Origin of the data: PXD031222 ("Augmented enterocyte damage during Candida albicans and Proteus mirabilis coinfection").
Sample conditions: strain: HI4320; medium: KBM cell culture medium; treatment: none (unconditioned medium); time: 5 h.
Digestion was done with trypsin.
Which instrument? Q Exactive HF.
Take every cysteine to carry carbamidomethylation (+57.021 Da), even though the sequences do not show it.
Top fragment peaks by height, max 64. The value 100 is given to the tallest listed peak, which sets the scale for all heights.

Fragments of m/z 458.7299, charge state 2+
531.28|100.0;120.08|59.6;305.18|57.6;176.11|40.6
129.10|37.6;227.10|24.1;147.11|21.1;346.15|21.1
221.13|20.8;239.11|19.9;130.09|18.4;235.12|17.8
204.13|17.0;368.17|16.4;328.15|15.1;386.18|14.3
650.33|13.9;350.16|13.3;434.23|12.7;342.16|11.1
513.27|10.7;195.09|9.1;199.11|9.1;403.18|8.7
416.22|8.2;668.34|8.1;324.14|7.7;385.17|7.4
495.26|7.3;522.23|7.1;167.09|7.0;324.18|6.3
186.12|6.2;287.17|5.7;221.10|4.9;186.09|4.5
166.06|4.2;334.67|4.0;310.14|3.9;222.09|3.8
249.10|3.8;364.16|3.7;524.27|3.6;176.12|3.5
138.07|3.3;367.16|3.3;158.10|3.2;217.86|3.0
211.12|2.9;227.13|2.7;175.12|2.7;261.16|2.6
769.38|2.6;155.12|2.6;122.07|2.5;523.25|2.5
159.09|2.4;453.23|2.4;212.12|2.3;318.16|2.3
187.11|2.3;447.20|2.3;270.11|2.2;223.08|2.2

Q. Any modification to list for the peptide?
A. No modifications to list.

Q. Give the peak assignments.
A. 531.28 -> y5+, 120.08 -> imm F, 305.18 -> y3+, 129.10 -> y1-H2O+, 227.10 -> internal-PE, 147.11 -> y1+, 346.15 -> internal-HPE-H2O, 221.13 -> a2+, 239.11 -> internal-TH, 130.09 -> y1-NH3+, 235.12 -> internal-HP, 204.13 -> y2+, 368.17 -> b3-H2O+, 328.15 -> internal-PET, 386.18 -> b3+, 650.33 -> y6-H2O+, 434.23 -> y4+, 513.27 -> y5-H2O+, 199.11 -> internal-PE-CO, 416.22 -> y4-H2O+, 668.34 -> y6+, 385.17 -> internal-PETG, 186.12 -> y2-H2O+, 287.17 -> y3-H2O+, 221.10 -> internal-TH-H2O, 334.67 -> y6++, 310.14 -> internal-PET-H2O, 364.16 -> internal-HPE, 211.12 -> internal-TH-CO, 769.38 -> y7+, 187.11 -> y2-NH3+

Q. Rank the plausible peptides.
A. FTHPETGK
Probability: 99%

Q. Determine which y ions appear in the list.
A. y1, y2, y3, y4, y5, y6 and y7.

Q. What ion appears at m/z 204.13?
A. For m/z 204.13, the assignment is y2+: the last 2 residues (GK), charge 1+.

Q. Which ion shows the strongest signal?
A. The identity of the m/z 531.28 peak is y5+: the last 5 residues (PETGK), charge 1+.